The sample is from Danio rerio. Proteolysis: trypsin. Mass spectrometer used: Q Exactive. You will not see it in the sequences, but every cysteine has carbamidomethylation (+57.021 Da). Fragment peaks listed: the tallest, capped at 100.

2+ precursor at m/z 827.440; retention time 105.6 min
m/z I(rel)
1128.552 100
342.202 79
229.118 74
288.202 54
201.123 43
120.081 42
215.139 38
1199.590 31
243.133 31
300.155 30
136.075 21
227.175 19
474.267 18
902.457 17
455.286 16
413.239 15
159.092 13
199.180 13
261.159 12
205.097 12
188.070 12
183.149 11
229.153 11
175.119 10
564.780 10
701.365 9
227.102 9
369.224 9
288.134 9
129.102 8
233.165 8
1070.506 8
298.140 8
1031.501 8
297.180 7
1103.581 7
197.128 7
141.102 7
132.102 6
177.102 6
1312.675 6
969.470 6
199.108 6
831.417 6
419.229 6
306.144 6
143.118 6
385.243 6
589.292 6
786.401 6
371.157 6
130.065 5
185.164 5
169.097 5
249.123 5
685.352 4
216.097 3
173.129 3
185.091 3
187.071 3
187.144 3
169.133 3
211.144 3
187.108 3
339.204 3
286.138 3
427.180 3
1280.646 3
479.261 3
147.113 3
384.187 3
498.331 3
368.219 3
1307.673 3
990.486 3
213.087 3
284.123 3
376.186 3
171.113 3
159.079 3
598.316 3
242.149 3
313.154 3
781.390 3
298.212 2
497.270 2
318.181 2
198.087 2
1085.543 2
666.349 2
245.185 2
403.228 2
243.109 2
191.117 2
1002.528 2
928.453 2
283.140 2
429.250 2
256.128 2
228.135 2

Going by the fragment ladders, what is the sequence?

With m/z 827.440 and charge 2+, the precursor has a neutral mass of 1652.865 Da.

y ions: C-terminus first, starting mass water plus a proton (19.018):
y1 175.119: +156.101 = R
y2 288.202: +113.083 = L/I
y3 403.228: +115.026 = D
y4 474.267: +71.039 = A
y5 589.292: +115.025 = D
y7 831.417: +242.125 = possibly E + L/I, or K + N
y8 902.457: +71.040 = A
y9 1031.501: +129.044 = E
y10 1128.552: +97.051 = P
y11 1199.590: +71.038 = A
y12 1312.675: +113.085 = L/I
Last y ion to whole peptide (MH+): 341.20 = residues left unassigned

For the b series, read from the N-terminus and start from a proton (1.007):
b2 229.118: +228.111 = possibly D + L/I, or E + V, or M + P
b3 342.202: +113.084 = L/I
b4 455.286: +113.084 = L/I

Reading, N- to C-terminus: [228.111 Da]LLAPEA[242.125 Da]DADLR (unresolved stretches are given as masses). L stands for leucine or isoleucine, which have the same mass.

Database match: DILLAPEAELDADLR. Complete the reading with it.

- DI: calculated 228.111, observed 228.111
- EL: calculated 242.127, observed 242.125
The whole peptide comes to 1652.862 Da, against 1652.865 measured.

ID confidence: 99%
Identified fragments: int. AP-CO at 141.102; int. AP at 169.097; y1 at 175.119; int. DA at 187.071; int. PE-CO at 199.108; int. IL-CO at 199.180; a2 at 201.123; int. EL-CO at 215.139; int. PE at 227.102; int. IL at 227.175; b2 at 229.118; int. EL at 243.133; y2 at 288.202; int. APE at 298.140; int. LLA at 298.212; int. LDA at 300.155; b3 at 342.202; y3 at 403.228; int. PEAE at 427.180; b4 at 455.286; y4 at 474.267; y10 2+ at 564.780; y5 at 589.292; y6-NH3 at 685.352; y7 at 831.417; y8 at 902.457; y9 at 1031.501; y10 at 1128.552; y11 at 1199.590; y12 at 1312.675